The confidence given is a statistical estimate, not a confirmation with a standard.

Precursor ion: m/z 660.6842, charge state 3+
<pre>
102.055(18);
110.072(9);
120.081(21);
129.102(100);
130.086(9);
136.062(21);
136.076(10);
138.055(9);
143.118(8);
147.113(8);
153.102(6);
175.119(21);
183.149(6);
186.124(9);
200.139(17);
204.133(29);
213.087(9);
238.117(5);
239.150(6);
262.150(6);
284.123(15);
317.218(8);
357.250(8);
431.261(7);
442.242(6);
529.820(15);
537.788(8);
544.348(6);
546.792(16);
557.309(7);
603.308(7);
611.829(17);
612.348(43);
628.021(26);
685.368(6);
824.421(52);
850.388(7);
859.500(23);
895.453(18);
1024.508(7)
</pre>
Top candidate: VRGEVAPDAKS(ph)FVLNLGK (99%)
Modifications: phosphorylation on S11
Chemical formula: C85H143N24O28P
Precursor error: +3.4 ppm
Matched intensity: 74%
Cleavages seen: 9 of 17
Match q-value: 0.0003
From protein: Galectin-1 (LGALS1, P09382)
Position in protein: 20-37
Protein's organism: Homo sapiens
Precursor neutral mass: 1979.031 Da
Order not shown by the fragments: V1-E4, V5-A6, P7-D8, K10-V13
Ions assigned: {"147.113": "y1", "204.133": "y2", "317.218": "y3", "431.261": "y4", "544.348": "y5", "442.242": "b4", "612.348": "b6", "824.421": "b8", "895.453": "b9", "129.102": "y1-H2O", "130.086": "y1-NH3", "186.124": "y2-H2O", "859.500": "y8-H3PO4", "529.820": "y10-H3PO4++", "239.150": "b2-NH3", "120.081": "b2-NH3++", "262.150": "b5-H2O++", "546.792": "b11-H3PO4++", "628.021": "p-H3PO4+++", "200.139": "AK internal", "213.087": "PD internal", "284.123": "APD internal", "102.055": "imm E"}

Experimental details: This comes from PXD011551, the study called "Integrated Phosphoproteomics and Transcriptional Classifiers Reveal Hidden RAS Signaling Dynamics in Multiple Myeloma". Sample origin: Homo sapiens. Sample details: health: multiple myeloma; strain: AMO-1; extract: phosphopeptide enrichment (Fe3+-IMAC). Proteins were cut into peptides with trypsin. The peptide ions were fragmented by HCD; the mass spectrometer was Q Exactive Plus.